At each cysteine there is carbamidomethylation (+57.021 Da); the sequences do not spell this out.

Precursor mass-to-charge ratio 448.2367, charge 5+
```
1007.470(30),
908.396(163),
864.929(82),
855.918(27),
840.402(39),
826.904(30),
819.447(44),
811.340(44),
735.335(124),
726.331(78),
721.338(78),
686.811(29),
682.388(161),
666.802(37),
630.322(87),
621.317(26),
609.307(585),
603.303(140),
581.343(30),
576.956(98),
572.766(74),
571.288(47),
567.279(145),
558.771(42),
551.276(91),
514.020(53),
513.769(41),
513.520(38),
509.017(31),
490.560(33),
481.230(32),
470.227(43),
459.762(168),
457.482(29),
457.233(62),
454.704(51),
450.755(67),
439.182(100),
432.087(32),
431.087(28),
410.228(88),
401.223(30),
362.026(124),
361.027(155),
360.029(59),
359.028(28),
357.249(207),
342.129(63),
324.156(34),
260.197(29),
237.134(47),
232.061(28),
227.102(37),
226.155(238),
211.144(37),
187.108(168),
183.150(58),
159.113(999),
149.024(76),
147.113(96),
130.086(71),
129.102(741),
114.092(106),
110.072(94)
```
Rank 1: SVPKPPEDKPEDVHTSHPLK (almost certain, 99%)
PTMs: none | Formula: C99H157N27O32 | Precursor mass error: -0.7 ppm | Matched intensity: 70% | Bond coverage: 11 of 19 | Species: Homo sapiens | Precursor neutral mass: 2236.147 Da
Assigned peaks:
```
1007.470(30) "?",
908.396(163) "?",
864.929(82) "y15²⁺",
855.918(27) "y15-H2O²⁺",
840.402(39) "?",
826.904(30) "?",
819.447(44) "y7",
811.340(44) "?",
735.335(124) "?",
726.331(78) "?",
721.338(78) "?",
686.811(29) "?",
682.388(161) "y6",
666.802(37) "?",
630.322(87) "y11²⁺",
621.317(26) "y11-H2O²⁺",
609.307(585) "y16³⁺",
603.303(140) "?",
581.343(30) "y5",
576.956(98) "y15³⁺",
572.766(74) "?",
571.288(47) "?",
567.279(145) "internal-PPEDK",
558.771(42) "?",
551.276(91) "?",
514.020(53) "?",
513.769(41) "?",
513.520(38) "?",
509.017(31) "?",
490.560(33) "?",
481.230(32) "?",
470.227(43) "internal-PEDK",
459.762(168) "y8²⁺",
457.482(29) "?",
457.233(62) "?",
454.704(51) "?",
450.755(67) "y8-H2O²⁺",
439.182(100) "internal-PPED",
432.087(32) "?",
431.087(28) "?",
410.228(88) "y7²⁺",
401.223(30) "y7-H2O²⁺",
362.026(124) "?",
361.027(155) "?",
360.029(59) "?",
359.028(28) "?",
357.249(207) "y3",
342.129(63) "internal-PED",
324.156(34) "internal-PPE",
260.197(29) "y2",
237.134(47) "internal-VH",
232.061(28) "?",
227.102(37) "internal-PE",
226.155(238) "internal-PK",
211.144(37) "internal-PL",
187.108(168) "b2",
183.150(58) "internal-PL-CO",
159.113(999) "a2",
149.024(76) "?",
147.113(96) "y1",
130.086(71) "y1-NH3",
129.102(741) "y1-H2O",
114.092(106) "?",
110.072(94) "imm(H)"
```

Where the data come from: Sample origin: Homo sapiens. Frag. method: HCD.